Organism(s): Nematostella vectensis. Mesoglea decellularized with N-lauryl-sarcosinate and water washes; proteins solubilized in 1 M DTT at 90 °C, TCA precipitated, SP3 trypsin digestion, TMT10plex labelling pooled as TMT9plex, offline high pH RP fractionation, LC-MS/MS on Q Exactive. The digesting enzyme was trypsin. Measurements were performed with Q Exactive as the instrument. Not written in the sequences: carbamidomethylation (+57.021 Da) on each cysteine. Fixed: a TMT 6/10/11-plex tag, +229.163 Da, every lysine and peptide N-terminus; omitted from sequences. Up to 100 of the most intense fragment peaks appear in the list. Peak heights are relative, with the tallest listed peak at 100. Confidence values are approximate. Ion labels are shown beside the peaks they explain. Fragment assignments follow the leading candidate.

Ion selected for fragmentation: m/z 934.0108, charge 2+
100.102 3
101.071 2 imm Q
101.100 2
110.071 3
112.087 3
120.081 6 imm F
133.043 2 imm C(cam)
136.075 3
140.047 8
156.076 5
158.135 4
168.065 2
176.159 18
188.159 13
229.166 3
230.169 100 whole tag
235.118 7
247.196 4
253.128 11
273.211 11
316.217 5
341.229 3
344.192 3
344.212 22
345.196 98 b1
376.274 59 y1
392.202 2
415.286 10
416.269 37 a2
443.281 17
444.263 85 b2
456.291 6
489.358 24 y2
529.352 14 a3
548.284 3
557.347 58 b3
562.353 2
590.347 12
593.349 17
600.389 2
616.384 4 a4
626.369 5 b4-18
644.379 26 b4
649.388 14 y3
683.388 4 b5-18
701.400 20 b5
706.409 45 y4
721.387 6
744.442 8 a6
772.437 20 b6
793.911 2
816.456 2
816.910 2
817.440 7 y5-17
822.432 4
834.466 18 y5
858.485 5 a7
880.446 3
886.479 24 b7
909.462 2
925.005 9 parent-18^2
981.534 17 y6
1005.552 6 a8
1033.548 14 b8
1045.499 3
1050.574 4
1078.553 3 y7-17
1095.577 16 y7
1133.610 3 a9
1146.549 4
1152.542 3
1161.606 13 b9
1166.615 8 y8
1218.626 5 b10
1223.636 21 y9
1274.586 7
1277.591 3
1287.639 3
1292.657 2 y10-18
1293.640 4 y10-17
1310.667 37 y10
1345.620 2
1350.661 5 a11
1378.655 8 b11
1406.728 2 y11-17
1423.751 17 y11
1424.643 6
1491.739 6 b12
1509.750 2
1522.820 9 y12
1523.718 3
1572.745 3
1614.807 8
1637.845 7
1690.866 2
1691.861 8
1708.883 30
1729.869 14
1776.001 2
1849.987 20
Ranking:
- DVISGANFQGCLK, 0.99
Modifications: only the fixed ones | Chemical formula: C76[13C]8H137N19[15N]2O24S | Monoisotopic mass: 1866.0075 Da | Explained intensity: 71% | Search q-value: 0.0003 | From protein: Neurexin-4 (NEMVEDRAFT_v1g240263, A7RRW5) | Taxon: Nematostella vectensis | Neutral mass: 1866.007 Da